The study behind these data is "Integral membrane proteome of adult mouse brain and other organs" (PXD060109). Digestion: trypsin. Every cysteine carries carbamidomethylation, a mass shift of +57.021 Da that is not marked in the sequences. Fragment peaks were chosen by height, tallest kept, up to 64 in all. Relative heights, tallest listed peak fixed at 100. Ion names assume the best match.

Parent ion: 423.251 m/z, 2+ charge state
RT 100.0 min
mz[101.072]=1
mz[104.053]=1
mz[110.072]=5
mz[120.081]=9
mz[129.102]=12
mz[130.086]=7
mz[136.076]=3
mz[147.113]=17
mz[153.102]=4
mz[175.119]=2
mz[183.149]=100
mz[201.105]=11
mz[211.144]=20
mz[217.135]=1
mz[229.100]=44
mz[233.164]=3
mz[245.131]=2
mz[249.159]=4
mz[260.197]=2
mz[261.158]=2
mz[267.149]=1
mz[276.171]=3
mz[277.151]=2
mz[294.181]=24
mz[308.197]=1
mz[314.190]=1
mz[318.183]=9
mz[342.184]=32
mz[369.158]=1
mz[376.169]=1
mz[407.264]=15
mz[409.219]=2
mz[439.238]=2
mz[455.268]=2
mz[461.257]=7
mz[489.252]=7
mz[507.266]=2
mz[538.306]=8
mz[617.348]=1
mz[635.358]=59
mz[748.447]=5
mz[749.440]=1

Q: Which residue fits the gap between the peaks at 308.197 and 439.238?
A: Peak-to-peak difference 131.041; matches methionine (M), residue mass 131.040.

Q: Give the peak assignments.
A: y1 +K = 147.113; y2 +F = 294.181; y3 +I = 407.264; y4 +M = 538.306; y5 +P = 635.358; y5²⁺ = 318.183; y6 +L = 748.447; b2 +PL = 211.144; b3 +P = 308.197; b4 +M = 439.238; y1-H2O = 129.102; y1-NH3 = 130.086; y2-H2O = 276.171; y2-NH3 = 277.151; a2 = 183.149; PM-CO internal = 201.105; MI-CO internal = 217.135; PM internal = 229.100; IF-CO internal = 233.164; MI internal = 245.131; IF internal = 261.158; LPM internal = 342.184; LPMI internal = 455.268; PMIF internal = 489.252; immonium M = 104.053; immonium F = 120.081

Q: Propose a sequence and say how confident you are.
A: PLPMIFK, 99%

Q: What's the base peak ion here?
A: The identity of the m/z 183.149 peak is a2: the first 2 residues (PL), charge 1+, minus CO.